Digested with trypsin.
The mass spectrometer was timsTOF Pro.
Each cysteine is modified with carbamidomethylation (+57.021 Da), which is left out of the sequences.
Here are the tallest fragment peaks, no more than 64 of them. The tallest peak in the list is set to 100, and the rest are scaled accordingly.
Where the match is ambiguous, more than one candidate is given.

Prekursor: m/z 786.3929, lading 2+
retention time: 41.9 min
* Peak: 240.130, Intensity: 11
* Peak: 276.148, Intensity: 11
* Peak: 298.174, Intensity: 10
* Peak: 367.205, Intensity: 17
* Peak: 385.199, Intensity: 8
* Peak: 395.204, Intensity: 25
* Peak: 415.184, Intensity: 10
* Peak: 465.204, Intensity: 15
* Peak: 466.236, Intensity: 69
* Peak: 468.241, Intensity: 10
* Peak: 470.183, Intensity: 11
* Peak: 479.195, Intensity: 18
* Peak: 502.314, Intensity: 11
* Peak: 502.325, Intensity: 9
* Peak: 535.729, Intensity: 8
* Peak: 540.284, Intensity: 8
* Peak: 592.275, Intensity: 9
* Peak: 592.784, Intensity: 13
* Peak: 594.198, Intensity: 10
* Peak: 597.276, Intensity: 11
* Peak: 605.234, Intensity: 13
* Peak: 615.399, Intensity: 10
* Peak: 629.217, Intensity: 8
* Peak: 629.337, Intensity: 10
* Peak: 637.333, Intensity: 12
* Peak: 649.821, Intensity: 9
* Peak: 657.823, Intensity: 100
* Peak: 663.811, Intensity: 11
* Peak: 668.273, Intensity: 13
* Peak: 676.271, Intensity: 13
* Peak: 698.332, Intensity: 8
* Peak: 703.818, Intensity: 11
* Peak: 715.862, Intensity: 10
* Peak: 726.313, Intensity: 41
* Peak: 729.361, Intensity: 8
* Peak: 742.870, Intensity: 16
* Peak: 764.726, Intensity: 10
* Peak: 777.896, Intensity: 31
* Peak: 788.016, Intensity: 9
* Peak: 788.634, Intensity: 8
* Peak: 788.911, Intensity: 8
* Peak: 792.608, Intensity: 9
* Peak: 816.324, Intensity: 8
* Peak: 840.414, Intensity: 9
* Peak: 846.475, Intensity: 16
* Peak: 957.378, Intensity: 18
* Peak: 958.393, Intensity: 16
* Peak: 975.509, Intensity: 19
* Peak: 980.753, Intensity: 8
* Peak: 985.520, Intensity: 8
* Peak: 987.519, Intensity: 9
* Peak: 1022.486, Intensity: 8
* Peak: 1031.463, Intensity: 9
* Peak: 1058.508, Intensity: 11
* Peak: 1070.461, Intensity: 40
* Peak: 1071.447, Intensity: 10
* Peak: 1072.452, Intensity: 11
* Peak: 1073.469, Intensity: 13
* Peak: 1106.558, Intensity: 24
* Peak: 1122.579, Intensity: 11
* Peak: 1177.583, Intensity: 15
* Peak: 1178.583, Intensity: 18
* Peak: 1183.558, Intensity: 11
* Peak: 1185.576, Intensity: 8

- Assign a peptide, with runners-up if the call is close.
  SGLHAMECALLLEK
How sure: secure
Close rivals: nothing close

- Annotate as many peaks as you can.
    240.130 b3-H2O
  276.148 y2
  367.205 a4
  395.204 b4
  466.236 b5
  470.183 b9-H2O(2+)
  479.195 b9(2+)
  502.325 y4
  535.729 b10(2+)
  592.275 b11(2+)
  597.276 b6
  615.399 y5
  657.823 y11(2+)
  726.313 b7
  742.870 y13(2+)
  777.896 parent-NH3(2+)
  846.475 y7
  957.378 b9
  975.509 y8
  1070.461 b10
  1106.558 y9
  1177.583 y10
  1178.583 y10+i
  1183.558 b11

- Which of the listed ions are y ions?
  y2, y4, y5, y7, y8, y9, y10, y11 and y13.

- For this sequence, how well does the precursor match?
  That is an error of -8.6 ppm, since the calculated m/z is 786.3996.

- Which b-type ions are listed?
  b4, b5, b6, b7, b9, b10 and b11.

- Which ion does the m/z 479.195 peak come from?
  mz=479.195; ion=b9(2+); description=the first 9 residues (SGLHAMECA), charge 2+